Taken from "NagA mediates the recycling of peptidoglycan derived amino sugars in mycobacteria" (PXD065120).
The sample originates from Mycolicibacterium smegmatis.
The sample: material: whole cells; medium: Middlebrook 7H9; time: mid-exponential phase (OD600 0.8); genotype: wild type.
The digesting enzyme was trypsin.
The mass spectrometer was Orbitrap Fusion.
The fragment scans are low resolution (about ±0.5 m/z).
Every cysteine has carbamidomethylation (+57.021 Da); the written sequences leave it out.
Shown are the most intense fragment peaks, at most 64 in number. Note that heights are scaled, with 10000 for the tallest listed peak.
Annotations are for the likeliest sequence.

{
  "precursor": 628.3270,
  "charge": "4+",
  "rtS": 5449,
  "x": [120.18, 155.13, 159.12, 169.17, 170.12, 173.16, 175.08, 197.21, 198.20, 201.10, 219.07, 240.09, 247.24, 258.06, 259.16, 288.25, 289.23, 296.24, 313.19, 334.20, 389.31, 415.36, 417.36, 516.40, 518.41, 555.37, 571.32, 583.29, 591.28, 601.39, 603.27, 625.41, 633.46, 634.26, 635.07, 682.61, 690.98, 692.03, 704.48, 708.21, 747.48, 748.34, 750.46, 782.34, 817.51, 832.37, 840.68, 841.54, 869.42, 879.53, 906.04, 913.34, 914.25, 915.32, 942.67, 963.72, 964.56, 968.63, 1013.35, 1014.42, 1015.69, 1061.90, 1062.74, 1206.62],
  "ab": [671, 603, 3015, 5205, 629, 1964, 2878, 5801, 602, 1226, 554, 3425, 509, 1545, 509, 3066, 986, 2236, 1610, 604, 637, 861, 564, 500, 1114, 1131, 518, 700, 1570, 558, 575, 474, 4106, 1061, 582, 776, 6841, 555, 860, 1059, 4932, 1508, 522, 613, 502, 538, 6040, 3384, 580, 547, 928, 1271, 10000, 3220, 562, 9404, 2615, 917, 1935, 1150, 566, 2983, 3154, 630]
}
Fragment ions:
120.18 → imm F
159.12 → imm W
173.16 → a2
175.08 → y1
201.10 → b2
240.09 → b3-18
258.06 → b3
288.25 → y2
389.31 → b4
417.36 → y3
516.40 → y4
518.41 → y8^2
633.46 → y10^2
690.98 → y11^2
708.21 → y17^3
747.48 → y12^2
782.34 → y6
840.68 → y13^2
879.53 → y7
914.25 → y14^2
963.72 → y15^2
1013.35 → y16^2
1061.90 → y17^2
Ranking:
1. LSGMPVVFWLDTERPHEVELR: 0.99
PTMs: none | Chemical formula: C114H176N30O32S | Error: +0.1 ppm | Share of listed intensity explained: 57% | Backbone bonds with an ion: 17 of 20 | Protein match: Isocitrate dehydrogenase [NADP] (MSMEG_1654, A0QSZ3) | Position in protein: 482-502 | Taxon: Mycolicibacterium smegmatis | Precursor neutral mass: 2509.279 Da